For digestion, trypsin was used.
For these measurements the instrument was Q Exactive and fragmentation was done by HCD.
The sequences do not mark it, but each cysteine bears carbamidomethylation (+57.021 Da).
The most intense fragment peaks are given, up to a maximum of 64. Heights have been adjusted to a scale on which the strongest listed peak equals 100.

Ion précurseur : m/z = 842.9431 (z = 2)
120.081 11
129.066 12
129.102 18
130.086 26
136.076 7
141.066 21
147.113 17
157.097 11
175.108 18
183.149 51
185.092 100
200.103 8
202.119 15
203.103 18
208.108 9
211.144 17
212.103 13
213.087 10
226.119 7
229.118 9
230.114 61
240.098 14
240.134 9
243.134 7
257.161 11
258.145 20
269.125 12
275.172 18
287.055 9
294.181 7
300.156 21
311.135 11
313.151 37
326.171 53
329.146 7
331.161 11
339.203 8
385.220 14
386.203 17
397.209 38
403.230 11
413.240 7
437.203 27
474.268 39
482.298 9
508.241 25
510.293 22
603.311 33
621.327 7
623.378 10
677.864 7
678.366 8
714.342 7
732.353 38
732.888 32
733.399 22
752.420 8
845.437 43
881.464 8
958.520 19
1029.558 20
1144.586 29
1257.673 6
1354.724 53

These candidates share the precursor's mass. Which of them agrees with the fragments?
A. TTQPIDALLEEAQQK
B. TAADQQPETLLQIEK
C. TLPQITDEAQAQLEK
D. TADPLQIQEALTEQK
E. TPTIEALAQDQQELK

The answer is A. Count the b and y ions that match: 15 for A, 1 for B, 1 for C, 2 for D and 3 for E.

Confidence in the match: secure
Peak labels: 147.113: y1; 275.172: y2; 403.230: y3; 474.268: y4; 603.311: y5; 732.353: y6; 845.437: y7; 958.520: y8; 1029.558: y9; 1144.586: y10; 1257.673: y11; 1354.724: y12; 677.864: y12 2+; 203.103: b2; 331.161: b3; 129.102: y1-H2O; 130.086: y1-NH3; 257.161: y2-H2O; 258.145: y2-NH3; 385.220: y3-H2O; 386.203: y3-NH3; 714.342: y6-H2O; 732.888: y13-H2O 2+; 185.092: b2-H2O; 313.151: b3-H2O; 175.108: a2; 183.149: int(PI-CO); 200.103: int(AQ); 202.119: int(TQ-CO); 211.144: int(PI); 212.103: int(TQ-H2O); 226.119: int(QP); 229.118: int(ID); 230.114: int(TQ); 243.134: int(LE); 300.156: int(IDA); 311.135: int(EAQ-H2O); 326.171: int(PID); 329.146: int(EAQ); 339.203: int(QPI); 397.209: int(PIDA); 413.240: int(IDAL); 510.293: int(PIDAL); 623.378: int(PIDALL); 678.366: y12 2+ isotope